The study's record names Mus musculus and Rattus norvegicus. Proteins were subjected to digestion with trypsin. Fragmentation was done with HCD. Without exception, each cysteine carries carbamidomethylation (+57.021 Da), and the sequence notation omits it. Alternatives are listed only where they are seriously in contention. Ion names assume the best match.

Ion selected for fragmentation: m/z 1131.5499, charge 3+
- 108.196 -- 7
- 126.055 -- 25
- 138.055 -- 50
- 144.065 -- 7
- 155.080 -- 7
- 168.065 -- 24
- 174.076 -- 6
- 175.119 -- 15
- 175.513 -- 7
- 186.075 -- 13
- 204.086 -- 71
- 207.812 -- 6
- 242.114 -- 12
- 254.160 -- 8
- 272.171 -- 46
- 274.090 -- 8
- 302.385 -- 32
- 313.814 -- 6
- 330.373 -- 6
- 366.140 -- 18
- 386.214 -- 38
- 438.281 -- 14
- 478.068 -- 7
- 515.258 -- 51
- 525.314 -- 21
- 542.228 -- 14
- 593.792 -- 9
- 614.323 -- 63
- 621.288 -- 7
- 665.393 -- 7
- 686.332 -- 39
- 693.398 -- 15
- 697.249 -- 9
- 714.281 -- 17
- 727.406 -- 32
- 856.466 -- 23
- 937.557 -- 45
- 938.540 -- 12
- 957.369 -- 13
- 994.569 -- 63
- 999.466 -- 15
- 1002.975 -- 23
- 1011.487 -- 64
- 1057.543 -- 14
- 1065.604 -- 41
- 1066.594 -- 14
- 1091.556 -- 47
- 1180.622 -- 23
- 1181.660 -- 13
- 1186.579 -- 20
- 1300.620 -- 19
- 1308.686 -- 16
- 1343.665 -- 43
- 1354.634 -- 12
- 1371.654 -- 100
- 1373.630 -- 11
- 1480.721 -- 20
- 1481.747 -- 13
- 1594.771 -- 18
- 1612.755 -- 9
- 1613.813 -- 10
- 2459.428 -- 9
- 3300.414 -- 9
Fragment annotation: internal-PG (155.080), y1 (175.119), internal-PGS (242.114), b2 (254.160), y2 (272.171), y3 (386.214), b4 (438.281), y4 (515.258), b5 (525.314), internal-PGSWN (542.228), b11++ (593.792), y5 (614.323), b13++ (686.332), b7 (693.398), y6 (727.406), b8 (856.466), y8 (937.557), y9 (994.569), y19-NH3++ (1002.975), y19++ (1011.487), b10 (1057.543), y10 (1065.604), y10 isotope (1066.594), y11 (1180.622), b11 (1186.579), b12 (1300.620), y12 (1308.686), a13 (1343.665), b13-NH3 (1354.634), b13 (1371.654), y14 (1480.721), y14 isotope (1481.747), y15 (1594.771), b16 (1612.755)
Proposed peptides: {"RPAISPAYSNENAPGSWNGDQDAGPLLVENPR": 0.99}
Chemical formula: C146H222N44O50 | Precursor error: +2.9 ppm | Measured neutral mass: 3391.628 Da